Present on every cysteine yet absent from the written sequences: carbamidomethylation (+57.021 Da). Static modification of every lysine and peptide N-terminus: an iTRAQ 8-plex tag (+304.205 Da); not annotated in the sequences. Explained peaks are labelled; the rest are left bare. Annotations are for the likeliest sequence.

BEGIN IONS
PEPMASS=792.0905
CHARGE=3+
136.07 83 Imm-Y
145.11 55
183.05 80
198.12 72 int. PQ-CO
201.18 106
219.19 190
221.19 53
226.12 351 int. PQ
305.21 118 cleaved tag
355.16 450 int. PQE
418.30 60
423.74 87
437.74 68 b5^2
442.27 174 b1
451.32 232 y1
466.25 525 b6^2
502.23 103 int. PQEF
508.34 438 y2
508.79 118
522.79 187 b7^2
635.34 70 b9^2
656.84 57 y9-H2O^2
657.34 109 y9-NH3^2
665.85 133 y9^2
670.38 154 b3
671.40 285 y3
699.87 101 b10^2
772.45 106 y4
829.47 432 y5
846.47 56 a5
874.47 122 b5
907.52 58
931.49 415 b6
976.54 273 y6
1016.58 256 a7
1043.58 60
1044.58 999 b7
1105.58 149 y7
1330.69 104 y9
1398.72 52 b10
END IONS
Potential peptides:
1. HLDGFGLPQEFGTYGK: very strong, 99%
Modifications: only the fixed ones | Formula: C96[13C]14H164N26[15N]2O30 | Bond coverage: 12 of 15 | Species: Phaeodactylum tricornutum | Residues the ladder does not order: L2-D3, G4-F5, P8-Q9

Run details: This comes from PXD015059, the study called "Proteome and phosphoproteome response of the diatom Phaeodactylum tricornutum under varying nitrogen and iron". Origin (species): Phaeodactylum tricornutum. Peptides were generated by digestion with trypsin. Data acquired on LTQ Orbitrap Velos.